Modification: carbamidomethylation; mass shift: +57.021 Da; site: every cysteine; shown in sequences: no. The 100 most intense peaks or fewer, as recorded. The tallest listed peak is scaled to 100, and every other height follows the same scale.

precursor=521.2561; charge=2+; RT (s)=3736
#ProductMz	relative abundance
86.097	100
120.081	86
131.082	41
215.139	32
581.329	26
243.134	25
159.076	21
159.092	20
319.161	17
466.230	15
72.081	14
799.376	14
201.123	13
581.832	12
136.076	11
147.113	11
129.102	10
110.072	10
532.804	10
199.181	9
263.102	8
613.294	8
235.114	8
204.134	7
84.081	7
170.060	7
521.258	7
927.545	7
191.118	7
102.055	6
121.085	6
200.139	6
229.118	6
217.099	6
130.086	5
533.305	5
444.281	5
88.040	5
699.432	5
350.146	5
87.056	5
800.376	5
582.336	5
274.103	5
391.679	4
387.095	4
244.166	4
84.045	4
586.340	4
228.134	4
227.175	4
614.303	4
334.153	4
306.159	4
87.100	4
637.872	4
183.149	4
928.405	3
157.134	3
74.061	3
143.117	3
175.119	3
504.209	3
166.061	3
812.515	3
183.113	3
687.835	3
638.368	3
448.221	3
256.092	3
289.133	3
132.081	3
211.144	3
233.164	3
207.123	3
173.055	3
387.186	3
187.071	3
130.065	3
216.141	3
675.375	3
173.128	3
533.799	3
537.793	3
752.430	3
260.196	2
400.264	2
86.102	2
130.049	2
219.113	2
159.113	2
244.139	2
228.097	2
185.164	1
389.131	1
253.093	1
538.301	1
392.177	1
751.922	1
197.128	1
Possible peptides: {"IEWFFN(+0.98)GK": "99%"}
Modifications: deamidation on N6
Molecular formula: C52H68N10O13
Calculated mass: 1040.4967 Da
Mass error: +0.9 ppm
Explained intensity: 53%
Protein: Titin (PSYICH_LOCUS13344, A0A9P0D1M7)
Protein positions: 2907-2914
Protein's organism: Psylliodes chrysocephalus
Observed mass: 1040.498 Da
Fragment annotation:
- 84.045: imm E-H2O
- 84.081: imm K-NH3
- 86.097: imm L/I
- 87.100: imm L/I iso1
- 102.055: imm E
- 120.081: imm F
- 121.085: imm F iso1
- 129.102: y1-H2O
- 130.086: y1-NH3
- 147.113: y1
- 159.092: imm W
- 173.055: internal N(+0.98)G
- 204.134: y2
- 215.139: a2
- 216.141: a2 iso1
- 243.134: b2
- 244.139: b2 iso1
- 263.102: internal FN(+0.98)
- 306.159: internal WF-CO
- 319.161: y3
- 334.153: internal WF
- 391.679: y6-NH3++
- 392.177: y6-NH3++ iso1
- 448.221: y4-H2O
- 466.230: y4
- 521.258: p++
- 613.294: y5
- 614.303: y5 iso1
- 799.376: y6
- 800.376: y6 iso1

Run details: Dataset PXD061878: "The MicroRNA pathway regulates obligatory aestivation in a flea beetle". Sample: Psylliodes chrysocephalus. The sample: material: whole body, adult females (pool of 4). The peptides come from proteins digested with trypsin. MS2 spectra: HCD, acquired on Q Exactive.